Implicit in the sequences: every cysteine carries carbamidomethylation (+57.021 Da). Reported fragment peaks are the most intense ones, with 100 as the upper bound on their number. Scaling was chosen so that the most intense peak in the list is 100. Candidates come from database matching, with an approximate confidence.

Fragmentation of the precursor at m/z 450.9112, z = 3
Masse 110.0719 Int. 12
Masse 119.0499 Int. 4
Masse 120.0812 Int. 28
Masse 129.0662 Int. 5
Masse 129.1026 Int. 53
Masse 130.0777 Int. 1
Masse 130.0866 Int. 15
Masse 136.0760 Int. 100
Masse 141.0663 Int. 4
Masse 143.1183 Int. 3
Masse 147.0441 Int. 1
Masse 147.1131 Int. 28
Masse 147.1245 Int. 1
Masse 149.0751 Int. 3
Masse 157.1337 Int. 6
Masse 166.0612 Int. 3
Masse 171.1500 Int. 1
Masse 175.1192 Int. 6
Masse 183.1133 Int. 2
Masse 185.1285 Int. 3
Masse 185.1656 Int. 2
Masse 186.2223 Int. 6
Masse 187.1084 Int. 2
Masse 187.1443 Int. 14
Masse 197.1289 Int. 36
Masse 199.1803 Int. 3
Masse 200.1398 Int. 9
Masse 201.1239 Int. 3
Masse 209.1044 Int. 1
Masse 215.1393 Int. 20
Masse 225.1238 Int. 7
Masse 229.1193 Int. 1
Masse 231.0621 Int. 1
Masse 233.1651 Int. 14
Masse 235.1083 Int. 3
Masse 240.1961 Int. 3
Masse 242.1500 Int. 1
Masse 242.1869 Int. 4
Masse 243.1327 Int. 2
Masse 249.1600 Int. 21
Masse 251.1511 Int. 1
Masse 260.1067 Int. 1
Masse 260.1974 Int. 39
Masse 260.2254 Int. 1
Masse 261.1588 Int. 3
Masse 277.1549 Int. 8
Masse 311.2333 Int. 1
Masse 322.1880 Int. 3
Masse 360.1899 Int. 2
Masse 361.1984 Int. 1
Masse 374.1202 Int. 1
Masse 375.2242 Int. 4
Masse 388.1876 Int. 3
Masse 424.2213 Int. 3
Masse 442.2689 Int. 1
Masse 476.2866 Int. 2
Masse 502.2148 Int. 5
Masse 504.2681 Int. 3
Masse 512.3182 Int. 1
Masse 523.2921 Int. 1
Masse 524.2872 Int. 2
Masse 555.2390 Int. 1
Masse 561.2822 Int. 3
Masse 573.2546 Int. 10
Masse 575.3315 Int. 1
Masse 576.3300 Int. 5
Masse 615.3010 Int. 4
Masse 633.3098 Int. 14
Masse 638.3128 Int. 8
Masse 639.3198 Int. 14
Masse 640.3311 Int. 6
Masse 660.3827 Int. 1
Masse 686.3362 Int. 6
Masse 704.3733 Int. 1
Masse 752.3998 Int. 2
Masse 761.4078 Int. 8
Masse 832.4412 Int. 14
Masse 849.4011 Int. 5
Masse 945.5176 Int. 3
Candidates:
- ELYLAKEEDLK: 99%
Share of listed intensity explained: 61%; Source protein: Rab GTPase-binding effector protein 1 (RABEP1, Q15276); Protein's organism: Homo sapiens; Measured neutral mass: 1349.712 Da; Order not shown by the fragments: E1-L2
Marked peaks: 147.1131 -> y1 | 260.1974 -> y2 | 375.2242 -> y3 | 504.2681 -> y4 | 633.3098 -> y5 | 761.4078 -> y6 | 832.4412 -> y7 | 945.5176 -> y8 | 243.1327 -> b2 | 129.1026 -> y1-H2O | 130.0866 -> y1-NH3 | 242.1869 -> y2-H2O | 615.3010 -> y5-H2O | 225.1238 -> b2-H2O | 388.1876 -> b3-H2O | 215.1393 -> a2 | 157.1337 -> int LA-CO | 185.1285 -> int LA | 200.1398 -> int AK | 201.1239 -> int DL-CO | 229.1193 -> int DL | 249.1600 -> int LY-CO | 277.1549 -> int LY | 374.1202 -> int EED | 442.2689 -> int LAKE | 476.2866 -> int YLAK | 502.2148 -> int KEED | 136.0760 -> imm. Y

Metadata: organism=Homo sapiens. The sample: strain: HEK293T; material: cells; method: Q Exactive, data-dependent MS/MS. Proteins were subjected to digestion with trypsin. Fragmentation mode: HCD.